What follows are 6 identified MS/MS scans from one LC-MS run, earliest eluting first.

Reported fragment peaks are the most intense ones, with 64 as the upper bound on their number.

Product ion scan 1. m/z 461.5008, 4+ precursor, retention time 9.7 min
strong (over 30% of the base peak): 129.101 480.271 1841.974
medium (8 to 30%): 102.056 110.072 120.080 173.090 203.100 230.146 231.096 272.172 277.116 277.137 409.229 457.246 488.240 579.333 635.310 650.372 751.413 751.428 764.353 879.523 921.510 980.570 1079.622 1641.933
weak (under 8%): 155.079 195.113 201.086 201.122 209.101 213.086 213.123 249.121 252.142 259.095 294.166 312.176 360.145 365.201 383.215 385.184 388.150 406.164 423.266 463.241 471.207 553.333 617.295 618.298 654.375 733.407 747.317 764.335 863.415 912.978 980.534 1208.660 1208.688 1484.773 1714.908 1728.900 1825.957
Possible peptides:
  KTEEFEVTKTAVAHRP	99%
Calculated monoisotopic mass: 1841.9636 Da; From protein: Myeloid-derived growth factor (MYDGF, Q969H8)
Ions assigned: 102.06 immonium E, 110.07 immonium H, 120.08 immonium F, 213.12 b2-17, 230.15 b2, 259.10 EE internal, 272.17 y2, 360.15 TEE internal, 388.15 EEF-18 internal, 406.16 EEF internal, 409.23 y3, 457.25 p-17(4+), 463.24 y4-17, 471.21 b4-17, 480.27 y4, 488.24 b4, 579.33 y5, 617.30 b5-18, 635.31 b5, 650.37 y6, 733.41 y7-18, 747.32 b6-17, 751.43 y7, 764.35 b6, 863.42 b7, 879.52 y8, 980.57 y9, 1079.62 y10, 1208.69 y11, 1484.77 y13, 1714.91 y15

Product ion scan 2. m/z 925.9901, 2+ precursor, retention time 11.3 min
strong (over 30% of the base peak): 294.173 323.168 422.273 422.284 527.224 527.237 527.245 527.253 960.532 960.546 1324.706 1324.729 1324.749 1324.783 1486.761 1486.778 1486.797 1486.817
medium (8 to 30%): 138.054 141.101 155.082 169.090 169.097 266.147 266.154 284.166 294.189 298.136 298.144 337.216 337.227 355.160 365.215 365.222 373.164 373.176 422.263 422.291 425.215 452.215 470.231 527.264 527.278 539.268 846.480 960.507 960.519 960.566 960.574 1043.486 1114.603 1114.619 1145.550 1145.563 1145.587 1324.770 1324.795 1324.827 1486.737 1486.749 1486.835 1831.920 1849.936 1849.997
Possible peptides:
  APPVPPVKPGAGAANPGPAEG	90%
Calculated monoisotopic mass: 1849.9686 Da; From protein: Disintegrin and metalloproteinase domain-containing protein 8 (ADAM8, P78325)
Ions assigned: 141.10 a2, 169.10 b2, 266.15 b3, 355.16 y4-18, 365.22 b4, 373.18 y4, 527.25 y6, 1324.73 b15, 1486.76 y17

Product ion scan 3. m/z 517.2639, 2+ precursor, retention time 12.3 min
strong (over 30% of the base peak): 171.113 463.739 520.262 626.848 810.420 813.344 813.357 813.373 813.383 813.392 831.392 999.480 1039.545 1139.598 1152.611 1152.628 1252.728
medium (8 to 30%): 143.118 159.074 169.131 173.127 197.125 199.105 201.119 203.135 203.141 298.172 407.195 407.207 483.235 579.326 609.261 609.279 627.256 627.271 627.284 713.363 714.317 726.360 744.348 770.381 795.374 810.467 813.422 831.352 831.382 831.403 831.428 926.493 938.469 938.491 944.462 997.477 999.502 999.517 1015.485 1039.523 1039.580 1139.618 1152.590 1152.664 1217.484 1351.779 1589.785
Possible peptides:
  VAGEGSGSVSLA	90%
Calculated monoisotopic mass: 1032.5088 Da; From protein: Tumor necrosis factor ligand superfamily member 9 (TNFSF9, P41273)
Ions assigned: 143.12 a2, 171.11 b2, 203.14 y2, 627.27 b8-18, 744.35 b9, 813.37 b10-18, 831.38 b10, 944.46 b11

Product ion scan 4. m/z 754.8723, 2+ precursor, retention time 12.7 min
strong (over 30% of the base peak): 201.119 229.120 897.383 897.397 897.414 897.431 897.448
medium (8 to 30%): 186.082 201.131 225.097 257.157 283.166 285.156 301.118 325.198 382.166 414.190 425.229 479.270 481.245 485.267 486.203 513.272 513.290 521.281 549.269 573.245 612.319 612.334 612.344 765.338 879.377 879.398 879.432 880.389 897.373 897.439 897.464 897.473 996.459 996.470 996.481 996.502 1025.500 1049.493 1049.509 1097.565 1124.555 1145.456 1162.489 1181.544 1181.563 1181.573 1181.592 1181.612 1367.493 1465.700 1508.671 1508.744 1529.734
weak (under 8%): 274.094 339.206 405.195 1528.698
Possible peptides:
  DLVGGAVPVQSHSEN	90%
Calculated monoisotopic mass: 1507.7267 Da; From protein: Tumor necrosis factor receptor superfamily member 19 (TNFRSF19, Q9NS68)
Ions assigned: 229.12 b2, 285.16 VGGA internal, 486.20 y4, 513.27 b6, 612.33 b7, 879.40 y8-18, 880.39 y8-17, 897.41 y8, 996.47 y9, 1049.51 y10-18, 1124.56 y11, 1181.56 y12, 1508.74 p

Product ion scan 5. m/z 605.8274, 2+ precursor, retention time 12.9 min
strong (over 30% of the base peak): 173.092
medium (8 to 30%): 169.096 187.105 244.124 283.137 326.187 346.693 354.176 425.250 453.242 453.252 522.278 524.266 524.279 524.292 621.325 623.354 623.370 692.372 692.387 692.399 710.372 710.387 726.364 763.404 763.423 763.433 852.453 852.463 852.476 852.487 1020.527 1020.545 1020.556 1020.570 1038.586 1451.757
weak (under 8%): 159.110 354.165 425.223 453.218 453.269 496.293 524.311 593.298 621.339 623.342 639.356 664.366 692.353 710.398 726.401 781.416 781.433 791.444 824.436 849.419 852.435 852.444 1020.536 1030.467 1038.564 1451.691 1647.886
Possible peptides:
  SVPAGGAVAVSAAPG	90%
Calculated monoisotopic mass: 1209.6354 Da; From protein: Large ribosomal subunit protein P2 (RPLP2, P05387)
Ions assigned: 159.11 a2, 169.10 b2-18, 173.09 y2, 187.11 b2, 354.18 PAGGA internal, 522.28 b7-18, 621.34 b8-18, 639.36 b8, 692.37 b9-18, 710.39 b9, 781.42 y10-18, 791.44 b10-18, 1020.55 b13-18, 1038.56 b13

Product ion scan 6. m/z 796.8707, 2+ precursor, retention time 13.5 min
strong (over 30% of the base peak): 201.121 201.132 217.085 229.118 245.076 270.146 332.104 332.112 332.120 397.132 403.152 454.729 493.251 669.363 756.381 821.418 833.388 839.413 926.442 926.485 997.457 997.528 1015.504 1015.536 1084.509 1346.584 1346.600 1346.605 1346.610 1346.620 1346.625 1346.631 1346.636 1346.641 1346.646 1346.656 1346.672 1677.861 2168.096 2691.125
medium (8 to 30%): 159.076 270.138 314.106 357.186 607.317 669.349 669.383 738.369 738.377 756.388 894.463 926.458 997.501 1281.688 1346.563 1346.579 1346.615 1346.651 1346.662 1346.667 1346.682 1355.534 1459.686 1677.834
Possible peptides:
  LPTASAGASTSASEDID	90%
Calculated monoisotopic mass: 1591.7213 Da; From protein: IST1 homolog (IST1, P53990)
Ions assigned: 229.12 y2-18, 738.38 b9-18, 756.39 b9, 926.46 b11-18, 997.50 b12-18, 1015.50 b12, 1346.61 b15, 1459.69 b16

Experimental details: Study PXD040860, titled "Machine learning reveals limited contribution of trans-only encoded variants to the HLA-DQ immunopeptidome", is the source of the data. Species of origin: Homo sapiens. The sample: run type: fraction series; strain: IHW09090; material: HLA-homozygous B lymphoblastoid cells; medium: RPMI with 15% fetal bovine serum and sodium pyruvate; extract: HLA-DQ-bound peptides (SPVL3 antibody affinity eluate); fraction: RP-HPLC fraction 17. No protease was added before measurement. Tandem mass spectra were obtained on TripleTOF 5600.